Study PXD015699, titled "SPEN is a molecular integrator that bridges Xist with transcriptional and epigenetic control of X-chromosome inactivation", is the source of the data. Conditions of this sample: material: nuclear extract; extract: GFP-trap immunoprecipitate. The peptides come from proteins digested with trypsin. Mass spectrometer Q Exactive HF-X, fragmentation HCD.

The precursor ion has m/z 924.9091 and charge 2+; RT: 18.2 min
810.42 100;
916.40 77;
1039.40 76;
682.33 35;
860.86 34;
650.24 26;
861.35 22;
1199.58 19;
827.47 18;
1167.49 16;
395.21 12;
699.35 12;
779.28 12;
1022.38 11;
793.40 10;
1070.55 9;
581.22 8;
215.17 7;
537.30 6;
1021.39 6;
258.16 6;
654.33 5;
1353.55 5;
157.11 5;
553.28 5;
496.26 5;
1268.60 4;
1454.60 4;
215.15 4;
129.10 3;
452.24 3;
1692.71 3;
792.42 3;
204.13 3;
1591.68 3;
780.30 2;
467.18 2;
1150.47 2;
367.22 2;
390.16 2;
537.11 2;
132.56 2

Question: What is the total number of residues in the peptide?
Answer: It contains 16 residues.

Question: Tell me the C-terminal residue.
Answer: R = arginine.

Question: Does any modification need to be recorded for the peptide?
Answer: No, none to report.

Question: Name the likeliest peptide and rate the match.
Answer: RTHTGEKPYECPDCGR
Est. probability: 0.99
Next best: none in contention

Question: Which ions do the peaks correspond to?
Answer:
157.11 y1-H2O
258.16 b2
367.22 a3
395.21 b3
496.26 b4
553.28 b5
650.24 y6
654.33 a6
682.33 b6
779.28 y7
792.42 b7-H2O
793.40 b7-NH3
810.42 b7
916.40 prec-NH3 2+
1021.39 y9-H2O
1022.38 y9-NH3
1039.40 y9
1150.47 y10-NH3
1167.49 y10
1199.58 b10
1353.55 y12
1454.60 y13
1591.68 y14
1692.71 y15